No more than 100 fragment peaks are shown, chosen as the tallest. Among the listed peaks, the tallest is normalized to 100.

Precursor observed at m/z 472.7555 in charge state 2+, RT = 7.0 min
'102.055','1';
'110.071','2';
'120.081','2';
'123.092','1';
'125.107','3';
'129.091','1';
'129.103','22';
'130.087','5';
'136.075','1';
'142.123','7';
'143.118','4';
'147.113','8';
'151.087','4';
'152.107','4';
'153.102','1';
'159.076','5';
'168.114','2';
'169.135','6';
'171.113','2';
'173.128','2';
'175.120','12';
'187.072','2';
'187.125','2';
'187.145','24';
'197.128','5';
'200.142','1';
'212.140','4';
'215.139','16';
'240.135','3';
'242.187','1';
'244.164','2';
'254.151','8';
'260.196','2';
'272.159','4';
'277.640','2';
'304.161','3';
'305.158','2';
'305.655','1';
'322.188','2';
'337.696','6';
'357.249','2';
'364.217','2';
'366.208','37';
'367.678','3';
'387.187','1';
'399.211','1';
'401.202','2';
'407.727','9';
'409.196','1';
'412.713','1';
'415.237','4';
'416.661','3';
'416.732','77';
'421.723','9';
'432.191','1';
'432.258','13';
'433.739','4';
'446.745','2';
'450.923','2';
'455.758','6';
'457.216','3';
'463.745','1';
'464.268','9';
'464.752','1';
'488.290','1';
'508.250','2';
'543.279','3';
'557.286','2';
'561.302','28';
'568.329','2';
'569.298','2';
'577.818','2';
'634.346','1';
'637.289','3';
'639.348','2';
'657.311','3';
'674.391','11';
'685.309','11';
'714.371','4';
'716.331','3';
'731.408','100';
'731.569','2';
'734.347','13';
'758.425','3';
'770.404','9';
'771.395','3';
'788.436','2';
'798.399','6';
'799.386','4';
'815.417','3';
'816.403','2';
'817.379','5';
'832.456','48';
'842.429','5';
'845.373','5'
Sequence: DANRPMLK [highly likely]
PTMs: none | Theoretical neutral mass: 943.4909 Da | Precursor error: +5.8 ppm | Cleavages seen: 6 of 7 | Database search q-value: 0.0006 | Protein match: Resolvase, N-terminal catalytic domain protein (DEACI_0325, A0A8S0X6E1) | Protein positions: 39-46 | Protein's organism: Acididesulfobacillus acetoxydans | Residues the ladder does not order: N3-R4
Assignments: y1-H2O 129.103; b6 685.309; y1 147.113; b7 798.399; y1-NH3 130.087; a2 159.076; y7^2 415.237; y6 758.425; b4 457.216; a6 657.311; b2 187.072; y2 260.196; b5^2 277.640; prec-H2O^2 463.745; y4 488.290; y2-H2O 242.187

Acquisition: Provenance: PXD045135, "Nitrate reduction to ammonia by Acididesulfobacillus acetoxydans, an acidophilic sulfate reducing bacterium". Sample source (organism): Acididesulfobacillus acetoxydans. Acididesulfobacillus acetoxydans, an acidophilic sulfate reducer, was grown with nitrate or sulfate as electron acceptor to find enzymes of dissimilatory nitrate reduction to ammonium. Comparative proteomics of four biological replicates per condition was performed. Sample conditions: strain: DSM 29876; material: cells; medium: anoxic basal medium with glycerol and yeast extract; time: mid-exponential phase; treatment: nitrate as electron acceptor (20 mM nitrate). Digest: trypsin. Fragmentation was carried out by HCD, with Orbitrap Exploris 480 as the instrument.